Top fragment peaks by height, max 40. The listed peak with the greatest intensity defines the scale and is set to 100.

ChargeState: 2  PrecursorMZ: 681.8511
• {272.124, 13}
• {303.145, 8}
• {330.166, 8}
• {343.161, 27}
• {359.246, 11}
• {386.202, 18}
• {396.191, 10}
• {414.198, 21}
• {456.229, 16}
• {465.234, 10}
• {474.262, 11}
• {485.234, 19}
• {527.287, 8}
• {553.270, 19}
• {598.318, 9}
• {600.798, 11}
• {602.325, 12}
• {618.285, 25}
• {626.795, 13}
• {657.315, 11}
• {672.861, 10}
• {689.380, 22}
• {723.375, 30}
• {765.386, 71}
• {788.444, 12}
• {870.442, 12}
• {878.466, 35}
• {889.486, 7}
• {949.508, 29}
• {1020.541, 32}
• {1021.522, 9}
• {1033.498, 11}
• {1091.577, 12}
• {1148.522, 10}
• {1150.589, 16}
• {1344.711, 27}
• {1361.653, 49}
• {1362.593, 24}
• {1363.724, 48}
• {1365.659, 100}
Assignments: 474.262 is y4, 602.325 is y5, 765.386 is y6, 878.466 is y7, 949.508 is y8, 1020.541 is y9, 1091.577 is y10, 272.124 is b3, 343.161 is b4, 414.198 is b5, 485.234 is b6, 598.318 is b7, 396.191 is b5-H2O, 386.202 is a5
First choice: AEAAAALYQDALR (secure)
Monoisotopic mass: 1361.6939 Da; Precursor error: -4.6 ppm; Matched intensity: 38%; Backbone bonds with an ion: 7 of 12; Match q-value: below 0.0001; Protein match: Methionine synthase (Amuc_1961, B2UNQ8); Location: 1026-1038; Taxon: Akkermansia muciniphila; Measured neutral mass: 1361.688 Da
Likely co-fragmented peptide: TLDYFGLPHDGK (2+, m/z 681.84): 330.166 is b3, 553.270 is y5, 723.375 is y7, 870.442 is y8

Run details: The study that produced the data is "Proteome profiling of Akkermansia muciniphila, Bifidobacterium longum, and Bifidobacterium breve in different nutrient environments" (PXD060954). The biological material was derived from Akkermansia muciniphila ATCC BAA-835. Experimental condition: strain: ATCC BAA-835; treatment: monoculture; medium: BHI base medium; material: cell pellet; time: 24 h. The peptides come from proteins digested with trypsin. The mass spectrometer used for acquisition was timsTOF Pro.